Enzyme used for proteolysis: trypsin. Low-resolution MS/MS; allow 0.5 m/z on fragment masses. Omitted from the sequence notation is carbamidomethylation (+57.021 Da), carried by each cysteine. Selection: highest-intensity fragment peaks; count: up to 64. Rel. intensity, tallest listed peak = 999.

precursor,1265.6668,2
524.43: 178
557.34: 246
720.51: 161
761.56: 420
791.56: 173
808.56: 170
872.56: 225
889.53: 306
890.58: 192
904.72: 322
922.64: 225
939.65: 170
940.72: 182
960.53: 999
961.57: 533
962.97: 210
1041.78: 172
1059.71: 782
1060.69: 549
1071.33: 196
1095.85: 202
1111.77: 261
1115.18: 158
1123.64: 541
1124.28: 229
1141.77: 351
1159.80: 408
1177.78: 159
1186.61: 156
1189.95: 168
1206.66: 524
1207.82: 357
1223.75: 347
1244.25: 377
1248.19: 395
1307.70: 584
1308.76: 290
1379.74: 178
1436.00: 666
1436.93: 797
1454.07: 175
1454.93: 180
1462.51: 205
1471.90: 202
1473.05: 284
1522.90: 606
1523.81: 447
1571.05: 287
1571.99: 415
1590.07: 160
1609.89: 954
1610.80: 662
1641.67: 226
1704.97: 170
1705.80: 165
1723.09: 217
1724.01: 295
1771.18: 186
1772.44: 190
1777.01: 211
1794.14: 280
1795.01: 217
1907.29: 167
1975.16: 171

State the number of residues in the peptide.
25 residues.

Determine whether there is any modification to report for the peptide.
Affirmative: a heavy SILAC label on K25.

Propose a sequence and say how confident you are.
1. NVAPLELALSSGATFVAQGFSSDIK[Label:13C(6)15N(2)] (confidence 0.99)

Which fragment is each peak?
y5 at 557.34, y7 at 761.56, y8 at 889.53, y9 at 960.53, y10 at 1059.71, y11 at 1206.66, y12 at 1307.70, y14 at 1436.00, y15 at 1522.90, y16 at 1609.89, y17 at 1723.09, y18 at 1794.14, y22^2 at 1123.64, b8 at 808.56, b11 at 1095.85, b13 at 1223.75, b15 at 1471.90, b16 at 1571.05, y8-17 at 872.56, y17-18 at 1704.97, y18-17 at 1777.01, b7-17 at 720.51, b8-17 at 791.56, b15-17 at 1454.93, y8+i at 890.58, y9+i at 961.57, y10+i at 1060.69, y11+i at 1207.82, y12+i at 1308.76, y15+i at 1523.81, y16+i at 1610.80, y17-18+i at 1705.80, y18+i at 1795.01

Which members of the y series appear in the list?
y5, y7, y8, y9, y10, y11, y12, y14, y15, y16, y17, y18 and y22.

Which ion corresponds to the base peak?
m/z 960.53 is identified as y9, representing the last 9 residues (AQGFSSDIK), charge 1+.